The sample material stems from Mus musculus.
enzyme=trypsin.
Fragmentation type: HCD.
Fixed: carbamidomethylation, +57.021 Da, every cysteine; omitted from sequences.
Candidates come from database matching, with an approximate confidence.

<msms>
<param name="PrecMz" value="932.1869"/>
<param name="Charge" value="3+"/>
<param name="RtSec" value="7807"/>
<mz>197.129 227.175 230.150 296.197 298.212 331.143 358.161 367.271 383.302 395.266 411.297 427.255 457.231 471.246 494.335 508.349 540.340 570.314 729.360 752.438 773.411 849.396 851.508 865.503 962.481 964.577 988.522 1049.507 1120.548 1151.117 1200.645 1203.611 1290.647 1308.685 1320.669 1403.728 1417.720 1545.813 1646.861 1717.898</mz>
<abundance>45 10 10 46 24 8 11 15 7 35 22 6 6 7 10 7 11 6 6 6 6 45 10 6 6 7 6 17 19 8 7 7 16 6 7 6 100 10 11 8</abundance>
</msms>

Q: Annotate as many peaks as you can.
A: b2 at 197.129 | internal IL at 227.175 | internal TK at 230.150 | b3 at 296.197 | internal VVV at 298.212 | internal LED at 358.161 | a4 at 367.271 | b4 at 395.266 | internal VVVL at 411.297 | internal VLED at 457.231 | internal LEDI at 471.246 | b5 at 494.335 | internal PVVVL at 508.349 | y14++ at 773.411 | y7 at 849.396 | y8 at 962.481 | b9 at 964.577 | y9 at 1049.507 | y10 at 1120.548 | y21++ at 1151.117 | y22++ at 1200.645 | y12 at 1320.669 | y13 at 1417.720 | y14 at 1545.813 | y15 at 1646.861 | y16 at 1717.898

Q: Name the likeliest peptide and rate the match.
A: VPVVVLEDILATKPSIASLPMMSLDR
Match probability: 99%
Other candidates: none in contention

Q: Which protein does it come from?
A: Chromatin assembly factor 1 subunit A (Chaf1a, Q9QWF0), residues 221 to 246.

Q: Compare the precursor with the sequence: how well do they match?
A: The deviation from the calculated m/z of 932.1867 is +0.2 ppm.

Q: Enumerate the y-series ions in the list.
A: y7, y8, y9, y10, y12, y13, y14, y15, y16, y21 and y22.

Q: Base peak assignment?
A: m/z 1417.720 is labelled y13, which refers to the last 13 residues (PSIASLPMMSLDR), charge 1+.